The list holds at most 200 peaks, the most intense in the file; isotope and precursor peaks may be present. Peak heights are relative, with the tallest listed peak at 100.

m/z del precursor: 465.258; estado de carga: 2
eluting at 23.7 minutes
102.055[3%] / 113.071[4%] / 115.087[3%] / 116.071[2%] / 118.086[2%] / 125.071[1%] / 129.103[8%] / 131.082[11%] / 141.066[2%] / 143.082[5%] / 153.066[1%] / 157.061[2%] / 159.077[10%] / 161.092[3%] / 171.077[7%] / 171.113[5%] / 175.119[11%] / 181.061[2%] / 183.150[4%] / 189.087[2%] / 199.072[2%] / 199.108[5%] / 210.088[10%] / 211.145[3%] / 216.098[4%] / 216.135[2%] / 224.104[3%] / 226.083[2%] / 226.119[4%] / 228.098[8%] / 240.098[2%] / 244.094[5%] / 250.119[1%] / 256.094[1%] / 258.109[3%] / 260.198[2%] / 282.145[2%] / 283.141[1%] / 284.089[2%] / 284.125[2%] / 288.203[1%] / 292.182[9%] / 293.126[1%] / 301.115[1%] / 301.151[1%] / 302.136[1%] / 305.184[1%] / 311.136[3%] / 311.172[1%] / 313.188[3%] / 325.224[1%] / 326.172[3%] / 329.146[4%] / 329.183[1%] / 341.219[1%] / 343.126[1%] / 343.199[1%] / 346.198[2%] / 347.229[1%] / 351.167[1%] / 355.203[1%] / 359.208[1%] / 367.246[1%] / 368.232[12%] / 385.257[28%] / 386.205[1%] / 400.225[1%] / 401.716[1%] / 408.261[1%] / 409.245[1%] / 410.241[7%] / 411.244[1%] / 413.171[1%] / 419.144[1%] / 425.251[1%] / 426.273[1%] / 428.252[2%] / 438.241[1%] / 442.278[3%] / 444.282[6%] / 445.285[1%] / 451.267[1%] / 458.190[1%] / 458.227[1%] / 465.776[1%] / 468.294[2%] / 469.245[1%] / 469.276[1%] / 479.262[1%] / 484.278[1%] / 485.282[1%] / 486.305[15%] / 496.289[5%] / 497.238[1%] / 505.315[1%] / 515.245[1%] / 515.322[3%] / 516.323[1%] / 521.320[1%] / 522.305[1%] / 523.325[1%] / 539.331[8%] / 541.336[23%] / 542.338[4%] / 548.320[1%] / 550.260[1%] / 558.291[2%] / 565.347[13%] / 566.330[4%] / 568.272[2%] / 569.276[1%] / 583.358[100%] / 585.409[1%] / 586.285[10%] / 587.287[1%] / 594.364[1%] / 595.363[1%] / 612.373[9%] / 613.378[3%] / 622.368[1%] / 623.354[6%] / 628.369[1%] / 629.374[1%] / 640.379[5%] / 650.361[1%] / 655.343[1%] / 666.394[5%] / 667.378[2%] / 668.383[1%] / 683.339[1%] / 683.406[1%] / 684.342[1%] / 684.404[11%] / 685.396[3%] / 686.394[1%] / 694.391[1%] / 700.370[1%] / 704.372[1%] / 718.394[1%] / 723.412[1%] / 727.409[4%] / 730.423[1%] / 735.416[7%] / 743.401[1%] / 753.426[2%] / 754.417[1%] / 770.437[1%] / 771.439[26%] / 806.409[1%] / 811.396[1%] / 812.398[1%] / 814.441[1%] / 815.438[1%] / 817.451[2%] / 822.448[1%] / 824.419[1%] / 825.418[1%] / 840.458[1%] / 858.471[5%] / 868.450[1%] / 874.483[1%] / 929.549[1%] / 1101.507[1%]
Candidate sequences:
- ASSTPTPIR (confident)
PTMs: none
Intensity explained: 55%
Cleavages seen: 8 of 8
From protein: Arf-GAP with GTPase, ANK repeat and PH domain-containing protein 3 (AGAP3, Q96P47)
Taxon: Homo sapiens
Order not fixed by the main ion series: none
Labelled peaks: 175.119: y1, 288.203: y2, 385.257: y3, 486.305: y4, 583.358: y5, 292.182: y5^2, 684.404: y6, 771.439: y7, 858.471: y8, 159.077: b2, 367.246: y3-18, 368.232: y3-17, 468.294: y4-18, 469.276: y4-17, 565.347: y5-18, 566.330: y5-17, 666.394: y6-18, 667.378: y6-17, 753.426: y7-18, 754.417: y7-17, 840.458: y8-18, 141.066: b2-18, 228.098: b3-18, 329.146: b4-18, 131.082: a2, 161.092: internal ST-28, 171.077: internal ST-18, 171.113: internal TP-28, 183.150: internal PI-28, 189.087: internal ST, 199.108: internal TP, 211.145: internal PI, 409.245: internal PTPI, 668.383: y6-17 13C

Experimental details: organism=Homo sapiens. HLA class I immunopeptidome of a patient-derived epithelioid mesothelioma cell line, explored to find candidate tumor antigens (cancer testis antigens, endogenous retrovirus-derived and modified peptides) for vaccines. HLA-I peptides were immunoprecipitated from one cell line and fractionated into 10 pooled RP-HPLC fractions, each analysed by LC-MS/MS. Cryomilled cells lysed in IGEPAL buffer; HLA-I complexes captured with W6/32 antibody, eluted with 10% acetic acid, RP-HPLC fractionated into 48 fractions concatenated to 10; nanoLC C18 Orbitrap Fusion DDA, HCD, no enzyme. These peptides were analyzed without prior protease digestion. Instrument | Orbitrap Fusion.